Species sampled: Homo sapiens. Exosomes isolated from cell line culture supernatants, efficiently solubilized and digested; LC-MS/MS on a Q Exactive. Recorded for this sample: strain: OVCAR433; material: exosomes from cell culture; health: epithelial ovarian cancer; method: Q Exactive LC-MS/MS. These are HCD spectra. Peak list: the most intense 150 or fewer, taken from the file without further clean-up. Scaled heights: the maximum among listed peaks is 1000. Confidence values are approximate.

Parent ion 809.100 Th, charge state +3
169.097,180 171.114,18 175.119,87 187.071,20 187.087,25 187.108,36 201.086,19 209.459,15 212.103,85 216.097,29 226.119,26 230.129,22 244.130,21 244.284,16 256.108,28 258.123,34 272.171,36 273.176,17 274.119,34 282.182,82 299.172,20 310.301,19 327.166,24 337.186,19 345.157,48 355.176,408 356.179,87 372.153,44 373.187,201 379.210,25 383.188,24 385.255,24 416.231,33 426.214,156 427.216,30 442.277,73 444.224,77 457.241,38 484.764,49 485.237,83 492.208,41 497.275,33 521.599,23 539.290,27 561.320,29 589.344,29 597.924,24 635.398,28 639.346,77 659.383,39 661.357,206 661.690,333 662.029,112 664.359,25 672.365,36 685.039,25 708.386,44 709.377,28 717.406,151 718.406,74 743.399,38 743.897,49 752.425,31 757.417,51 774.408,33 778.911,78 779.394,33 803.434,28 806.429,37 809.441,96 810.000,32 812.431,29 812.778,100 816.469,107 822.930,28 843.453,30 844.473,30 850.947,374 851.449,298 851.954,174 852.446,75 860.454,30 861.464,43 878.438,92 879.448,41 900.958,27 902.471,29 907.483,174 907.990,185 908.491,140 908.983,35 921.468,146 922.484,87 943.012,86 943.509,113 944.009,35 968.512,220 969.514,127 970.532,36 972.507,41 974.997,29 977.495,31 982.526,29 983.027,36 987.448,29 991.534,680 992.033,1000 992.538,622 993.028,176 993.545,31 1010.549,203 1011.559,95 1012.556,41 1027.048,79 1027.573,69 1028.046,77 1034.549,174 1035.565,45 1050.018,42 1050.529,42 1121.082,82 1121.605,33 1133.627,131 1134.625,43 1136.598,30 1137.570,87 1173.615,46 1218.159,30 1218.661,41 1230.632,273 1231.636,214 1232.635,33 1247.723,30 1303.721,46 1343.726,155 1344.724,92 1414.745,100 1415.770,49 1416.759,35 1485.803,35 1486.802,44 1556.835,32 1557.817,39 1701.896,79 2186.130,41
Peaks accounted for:
b2-H2O+ 169.097
int(LG) 171.114
b2+ 187.108
int(GSA) 216.097
int(WA-CO) 230.129
int(SW-H2O) 256.108
int(WA) 258.123
int(SW) 274.119
int(PAL) 282.182
int(SWA) 345.157
b3-H2O+ 355.176
b3-H2O+ iso1 356.179
b3+ 373.187
y7-NH3++ 379.210
a4+ 416.231
b4-H2O+ 426.214
b4-H2O+ iso1 427.216
y4+ 442.277
b4+ 444.224
y9-NH3++ 497.275
y12++ 672.365
y21+++ 685.039
y14++ 743.399
y14++ iso1 743.897
y15++ 778.911
precursor-NH3+++ 803.434
y17++ 850.947
y17++ iso1 851.449
y17++ iso2 851.954
y18++ 907.483
y18++ iso1 907.990
y18++ iso2 908.491
b10-H2O+ 922.484
y19++ 943.012
y19++ iso1 943.509
y19++ iso2 944.009
y20-H2O++ 982.526
y20-H2O++ iso1 983.027
y20++ 991.534
y20++ iso1 992.033
y20++ iso2 992.538
y9+ 1010.549
y9+ iso1 1011.559
y9+ iso2 1012.556
y21++ 1027.048
y10+ 1173.615
y11+ 1230.632
y11+ iso1 1231.636
y11+ iso2 1232.635
y12+ 1343.726
y12+ iso1 1344.724
y13+ 1414.745
y14+ 1485.803
y14+ iso1 1486.802
y15+ 1556.835
Possible sequences:
1) VSWAPALGSAAALGYHVQFGPLRG: very strong
Mods: none
Share of listed intensity explained: 59%
Bonds covered: 14 of 23
Protein: von Willebrand factor A domain-containing protein 1 (VWA1, Q6PCB0)
Protein's organism: Homo sapiens
Neutral mass: 2424.278 Da
Order taken from the database: V1-S2, G8-S9, H16-G20, P21-G24